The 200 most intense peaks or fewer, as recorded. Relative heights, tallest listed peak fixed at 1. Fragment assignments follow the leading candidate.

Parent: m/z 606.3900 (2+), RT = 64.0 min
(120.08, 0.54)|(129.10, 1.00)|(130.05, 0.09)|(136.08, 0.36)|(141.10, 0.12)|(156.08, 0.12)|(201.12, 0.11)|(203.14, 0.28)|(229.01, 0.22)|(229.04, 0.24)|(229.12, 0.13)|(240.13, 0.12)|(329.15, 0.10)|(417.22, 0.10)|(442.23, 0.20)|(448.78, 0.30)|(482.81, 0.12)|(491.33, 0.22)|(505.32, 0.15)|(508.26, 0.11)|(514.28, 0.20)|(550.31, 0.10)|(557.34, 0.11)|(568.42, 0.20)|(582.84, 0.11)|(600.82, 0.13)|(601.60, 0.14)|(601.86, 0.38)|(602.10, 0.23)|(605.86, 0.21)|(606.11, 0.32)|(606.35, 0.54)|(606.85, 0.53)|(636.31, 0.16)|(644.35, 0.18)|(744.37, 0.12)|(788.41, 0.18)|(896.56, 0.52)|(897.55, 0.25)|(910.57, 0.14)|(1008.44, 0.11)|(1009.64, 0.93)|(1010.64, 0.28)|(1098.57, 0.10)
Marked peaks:
1009.64,b10
896.56,b9
448.78,b9(2+)
203.14,y2
1010.64,b10 13C
568.42,b5
505.32,b10(2+)
329.15,int. GGVD
Possible sequences:
- KKVIVGGVDLLA, probability 90%
Modifications: none | Monoisotopic mass: 1210.7649 Da | Mass error: +0.4 ppm | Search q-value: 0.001 | Precursor neutral mass: 1210.765 Da

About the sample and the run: The origin of the sample is Homo sapiens. Recorded for this sample: material: frontal cortex; clinical group: Alzheimer's disease. The proteins underwent Lys-N digestion. Instrument = Orbitrap Eclipse; fragmentation = HCD.